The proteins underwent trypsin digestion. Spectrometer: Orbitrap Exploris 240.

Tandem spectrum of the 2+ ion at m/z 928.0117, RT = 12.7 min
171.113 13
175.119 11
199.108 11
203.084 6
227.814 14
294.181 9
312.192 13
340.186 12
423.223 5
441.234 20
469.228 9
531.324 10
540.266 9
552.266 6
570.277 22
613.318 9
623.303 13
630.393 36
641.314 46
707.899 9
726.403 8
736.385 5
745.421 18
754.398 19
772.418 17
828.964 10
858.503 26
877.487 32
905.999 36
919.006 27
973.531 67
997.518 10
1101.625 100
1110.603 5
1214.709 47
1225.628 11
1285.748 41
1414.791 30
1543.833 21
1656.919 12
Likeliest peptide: TPLEEAIKDIDVSGVLR
Conf.: likely
Close rivals: TPIEEAIKDIDVSGVLR - long shot
I/L variants: identical fragment masses.
Measured neutral mass: 1854.009 Da
Explained peaks (best match): 1101.63 y10, 973.53 y9, 1214.71 y11, 641.31 b6, 1285.75 y12, 630.39 y6, 877.49 y16++, 1414.79 y13, 919.01 prec-H2O++, 858.50 y8, 570.28 b5, 1543.83 y14, 441.23 b4, 754.40 b7, 745.42 y7, 772.42 y14++, 312.19 b3, 171.11 a2, 623.30 b6-H2O, 340.19 internal PLE, 1656.92 y15, 1225.63 b11, 175.12 y1, 199.11 b2, 997.52 b9, 531.32 y5, 828.96 y15++, 707.90 y13++, 540.27 internal PLEEA, 613.32 b11++, 294.18 b3-H2O, 469.23 internal PLEE, 726.40 a7, 552.27 b5-H2O, 423.22 b4-H2O, 736.39 b7-H2O, 1110.60 b10